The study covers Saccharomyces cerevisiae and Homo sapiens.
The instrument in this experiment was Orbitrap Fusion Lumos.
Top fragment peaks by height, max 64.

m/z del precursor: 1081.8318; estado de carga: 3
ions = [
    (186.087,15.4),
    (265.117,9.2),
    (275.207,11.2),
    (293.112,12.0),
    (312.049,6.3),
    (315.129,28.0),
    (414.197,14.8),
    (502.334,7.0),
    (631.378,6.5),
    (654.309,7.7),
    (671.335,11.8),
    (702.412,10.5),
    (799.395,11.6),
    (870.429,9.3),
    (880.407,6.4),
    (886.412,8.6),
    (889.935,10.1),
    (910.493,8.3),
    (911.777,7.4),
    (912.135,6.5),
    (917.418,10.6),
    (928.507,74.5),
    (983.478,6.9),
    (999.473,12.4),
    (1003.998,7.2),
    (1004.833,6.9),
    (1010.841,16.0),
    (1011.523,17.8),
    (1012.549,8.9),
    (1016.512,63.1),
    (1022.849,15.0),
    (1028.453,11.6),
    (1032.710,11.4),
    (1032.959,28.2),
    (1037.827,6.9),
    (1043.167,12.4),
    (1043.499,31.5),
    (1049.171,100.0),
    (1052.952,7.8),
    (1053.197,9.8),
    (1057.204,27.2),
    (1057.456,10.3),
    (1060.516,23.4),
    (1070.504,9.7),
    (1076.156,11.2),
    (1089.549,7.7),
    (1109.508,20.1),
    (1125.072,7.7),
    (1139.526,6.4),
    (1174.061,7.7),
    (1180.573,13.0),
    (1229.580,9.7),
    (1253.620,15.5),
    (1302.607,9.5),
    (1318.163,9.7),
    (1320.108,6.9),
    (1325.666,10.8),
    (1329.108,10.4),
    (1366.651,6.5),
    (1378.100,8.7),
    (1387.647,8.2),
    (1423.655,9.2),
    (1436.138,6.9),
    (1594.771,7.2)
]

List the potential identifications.
GQEVKEQAEAS(ph)IDNLKNEAT(ph)PEAEQVKK
Conf.: 0.99

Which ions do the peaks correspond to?
mz,ion
186.087,b2
275.207,y2
315.129,b3
414.197,b4
502.334,y4
631.378,y5
654.309,b6-NH3
671.335,b6
702.412,y6
799.395,b7
870.429,b8
889.935,y15^2
910.493,y8-H2O
928.507,y8
983.478,b18-H3PO4^2
999.473,b9
1003.998,y17^2
1049.171,parent-H3PO4^3
1070.504,b10
1076.156,parent-NH3^3
1139.526,b11-H3PO4
1174.061,y21-H3PO4^2
1302.607,y23-H3PO4^2
1325.666,y12-H3PO4
1366.651,y24-H3PO4^2
1423.655,y12
1436.138,b26-H3PO4^2
1594.771,b15-H3PO4

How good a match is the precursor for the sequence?
Referenced to the computed m/z of 1081.8321, the error is -0.3 ppm.